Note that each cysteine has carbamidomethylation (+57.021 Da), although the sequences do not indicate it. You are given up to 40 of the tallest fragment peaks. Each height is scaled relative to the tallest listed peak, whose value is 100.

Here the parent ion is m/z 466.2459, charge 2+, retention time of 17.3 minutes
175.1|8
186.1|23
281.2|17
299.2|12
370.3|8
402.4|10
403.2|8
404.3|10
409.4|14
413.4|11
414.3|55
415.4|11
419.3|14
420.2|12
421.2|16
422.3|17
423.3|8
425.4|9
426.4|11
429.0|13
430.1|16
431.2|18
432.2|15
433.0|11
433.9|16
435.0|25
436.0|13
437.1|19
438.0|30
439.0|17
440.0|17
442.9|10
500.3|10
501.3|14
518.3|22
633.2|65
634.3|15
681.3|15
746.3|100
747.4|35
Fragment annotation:
  518.3 y4
  633.2 y5 +D
  746.3 y6 +L
  438.0 y7²⁺ +K
  186.1 b2 +GK
  299.2 b3 +L
  414.3 b4 +D
  281.2 b3-H2O
  415.4 b4+i
  634.3 y5+i
  747.4 y6+i
Ranked matches:
  GKLDQNEK | confident, 99%
Calculated mass: 930.4771 Da
Error: +0.2 ppm
Organism: Trypanosoma cruzi
Measured neutral mass: 930.477 Da
Order not fixed by the main ion series: Q5-K8

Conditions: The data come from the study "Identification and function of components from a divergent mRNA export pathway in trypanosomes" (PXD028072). The sample was obtained from Trypanosoma cruzi Dm28c. Recorded for this sample: strain: Dm28c; genotype: wild type. Proteins were subjected to digestion with trypsin. The instrument in this experiment was LTQ Orbitrap XL ETD. Fragment m/z values are accurate only to about 0.5.